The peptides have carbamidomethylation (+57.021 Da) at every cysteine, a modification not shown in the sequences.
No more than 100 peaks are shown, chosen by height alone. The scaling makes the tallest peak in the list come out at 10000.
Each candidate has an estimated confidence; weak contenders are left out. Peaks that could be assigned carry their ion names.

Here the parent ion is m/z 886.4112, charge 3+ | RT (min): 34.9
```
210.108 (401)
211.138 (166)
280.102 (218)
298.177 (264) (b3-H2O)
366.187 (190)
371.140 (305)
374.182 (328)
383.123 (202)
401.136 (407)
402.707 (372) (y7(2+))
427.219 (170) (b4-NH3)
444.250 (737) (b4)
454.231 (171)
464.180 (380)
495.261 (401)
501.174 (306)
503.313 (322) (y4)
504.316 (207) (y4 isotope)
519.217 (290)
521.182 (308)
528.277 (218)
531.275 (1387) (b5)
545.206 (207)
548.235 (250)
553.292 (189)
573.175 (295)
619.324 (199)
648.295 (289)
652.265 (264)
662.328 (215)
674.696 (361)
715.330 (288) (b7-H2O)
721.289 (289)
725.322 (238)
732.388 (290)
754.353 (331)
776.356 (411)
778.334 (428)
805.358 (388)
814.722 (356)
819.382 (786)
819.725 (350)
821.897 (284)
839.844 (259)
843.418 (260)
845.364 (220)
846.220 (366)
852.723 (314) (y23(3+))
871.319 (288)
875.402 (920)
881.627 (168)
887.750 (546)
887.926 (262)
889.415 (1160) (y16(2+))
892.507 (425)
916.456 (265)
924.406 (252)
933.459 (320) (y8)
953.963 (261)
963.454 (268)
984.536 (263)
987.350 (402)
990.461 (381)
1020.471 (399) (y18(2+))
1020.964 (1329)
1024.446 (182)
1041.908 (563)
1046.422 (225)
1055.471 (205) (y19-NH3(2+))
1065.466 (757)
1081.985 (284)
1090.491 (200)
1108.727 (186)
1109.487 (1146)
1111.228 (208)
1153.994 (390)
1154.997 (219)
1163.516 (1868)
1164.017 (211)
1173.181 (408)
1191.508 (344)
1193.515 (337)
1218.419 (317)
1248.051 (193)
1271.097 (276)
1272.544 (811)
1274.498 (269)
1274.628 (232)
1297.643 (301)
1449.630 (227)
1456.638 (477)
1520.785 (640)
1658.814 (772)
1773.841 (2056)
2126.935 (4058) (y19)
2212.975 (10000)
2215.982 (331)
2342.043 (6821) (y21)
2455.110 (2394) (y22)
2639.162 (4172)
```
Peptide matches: {"TTIQSSDFSSGSYSYIEEGDKDLK": 0.90}
PTMs: none
Precursor mass error: +3.4 ppm
Backbone bonds with an ion: 10 of 23
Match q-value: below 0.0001
Protein's organism: Flavobacterium johnsoniae
Order not shown by the fragments: D7-F8, S9-I16, E18-D20, K21-K24

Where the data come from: The biological source of the sample is Flavobacterium johnsoniae. Digest: trypsin. Instrument: timsTOF Pro.